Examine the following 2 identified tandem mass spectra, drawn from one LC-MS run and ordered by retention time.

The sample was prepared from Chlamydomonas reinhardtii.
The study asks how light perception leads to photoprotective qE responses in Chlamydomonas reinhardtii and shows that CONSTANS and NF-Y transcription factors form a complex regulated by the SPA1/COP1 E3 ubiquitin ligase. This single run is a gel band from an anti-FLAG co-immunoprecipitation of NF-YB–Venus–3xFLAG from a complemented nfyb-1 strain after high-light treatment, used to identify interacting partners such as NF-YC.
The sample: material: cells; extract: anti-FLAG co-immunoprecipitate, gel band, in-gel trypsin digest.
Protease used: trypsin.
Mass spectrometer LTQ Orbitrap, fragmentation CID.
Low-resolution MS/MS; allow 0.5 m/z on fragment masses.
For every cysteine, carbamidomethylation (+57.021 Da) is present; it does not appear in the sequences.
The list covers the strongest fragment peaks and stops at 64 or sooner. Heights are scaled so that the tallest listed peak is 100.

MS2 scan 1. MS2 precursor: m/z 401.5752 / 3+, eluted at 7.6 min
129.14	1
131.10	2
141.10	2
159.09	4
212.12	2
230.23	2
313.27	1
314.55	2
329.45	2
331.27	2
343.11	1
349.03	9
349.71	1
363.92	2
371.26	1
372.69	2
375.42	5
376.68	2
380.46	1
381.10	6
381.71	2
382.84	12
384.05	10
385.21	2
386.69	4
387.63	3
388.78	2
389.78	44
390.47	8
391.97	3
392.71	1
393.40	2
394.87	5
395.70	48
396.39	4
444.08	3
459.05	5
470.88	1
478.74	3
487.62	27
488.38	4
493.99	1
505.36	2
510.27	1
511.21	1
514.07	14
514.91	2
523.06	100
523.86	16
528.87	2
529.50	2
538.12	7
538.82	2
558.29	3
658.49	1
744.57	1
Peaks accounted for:
523.06  y10++
395.70  parent-H2O+++
487.62  y9++
514.07  y10-H2O++ or y10-NH3++
382.84  y11+++
349.03  y10+++
459.05  y4
159.09  b2
558.29  y5
444.08  y8++
329.45  y6++
Best match: GTASTKVVKPSK
Estimated confidence: 99%
PTMs: none
Calculated monoisotopic mass: 1201.7030 Da
Share of listed intensity explained: 57%

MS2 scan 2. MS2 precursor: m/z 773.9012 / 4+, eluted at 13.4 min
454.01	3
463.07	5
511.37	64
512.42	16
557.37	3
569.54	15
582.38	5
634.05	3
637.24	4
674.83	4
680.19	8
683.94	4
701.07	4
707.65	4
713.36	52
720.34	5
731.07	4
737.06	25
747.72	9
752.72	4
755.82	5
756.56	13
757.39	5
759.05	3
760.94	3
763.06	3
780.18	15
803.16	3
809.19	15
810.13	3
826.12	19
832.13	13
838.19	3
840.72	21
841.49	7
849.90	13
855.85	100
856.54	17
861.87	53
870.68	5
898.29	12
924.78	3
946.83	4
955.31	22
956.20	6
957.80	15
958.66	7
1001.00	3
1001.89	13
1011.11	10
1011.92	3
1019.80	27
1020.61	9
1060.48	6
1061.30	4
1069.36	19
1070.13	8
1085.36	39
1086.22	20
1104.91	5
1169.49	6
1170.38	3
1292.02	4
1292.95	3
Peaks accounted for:
855.85  y18++
511.37  y5
861.87  b25+++ or b15-H2O++
1085.36  b20++
856.54  a8
512.42  y5 isotope
780.18  y23+++ or b22+++
957.80  b17++
809.19  b23+++
756.56  y8 or b7
582.38  y6
870.68  b15++
1292.02  b25++
924.78  y10
Best match: SALPSNWKQELESLRSSSPAPASSAPAPAR
Estimated confidence: 90%
PTMs: none
Calculated monoisotopic mass: 3091.5687 Da
Share of listed intensity explained: 45%